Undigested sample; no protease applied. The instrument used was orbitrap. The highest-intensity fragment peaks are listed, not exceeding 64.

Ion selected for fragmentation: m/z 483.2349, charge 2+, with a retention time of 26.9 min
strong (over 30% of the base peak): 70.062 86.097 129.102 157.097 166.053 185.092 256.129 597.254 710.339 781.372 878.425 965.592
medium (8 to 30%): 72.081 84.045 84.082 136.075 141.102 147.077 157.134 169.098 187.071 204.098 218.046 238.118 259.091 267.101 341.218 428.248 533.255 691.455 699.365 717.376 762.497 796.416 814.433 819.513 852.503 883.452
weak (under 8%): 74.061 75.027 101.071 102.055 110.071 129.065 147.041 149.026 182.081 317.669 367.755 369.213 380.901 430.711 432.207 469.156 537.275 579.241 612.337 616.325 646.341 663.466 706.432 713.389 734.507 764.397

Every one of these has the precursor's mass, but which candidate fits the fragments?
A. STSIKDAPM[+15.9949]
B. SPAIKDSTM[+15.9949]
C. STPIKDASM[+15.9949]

Chosen: B (SPAIKDSTM[+15.9949]).

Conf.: high
Peak identities:
878.43 → y8
781.37 → y7
157.10 → a2
166.05 → y1
185.09 → b2
597.25 → y5
710.34 → y6
256.13 → b3
86.10 → imm L/I
84.08 → imm K-NH3
169.10 → int(PA)
814.43 → y8-CH4SO
141.10 → int(PA-CO)
717.38 → y7-CH4SO
267.10 → y2
699.37 → b7
238.12 → b3-H2O
428.25 → int(AIKD)
341.22 → a4
533.26 → y5-CH4SO
369.21 → b4
102.06 → y1-CH4SO
579.24 → y5-H2O
646.34 → y6-CH4SO
74.06 → imm T
612.34 → b6
430.71 → y8-H2O 2+
432.21 → int(KDST)
469.16 → y4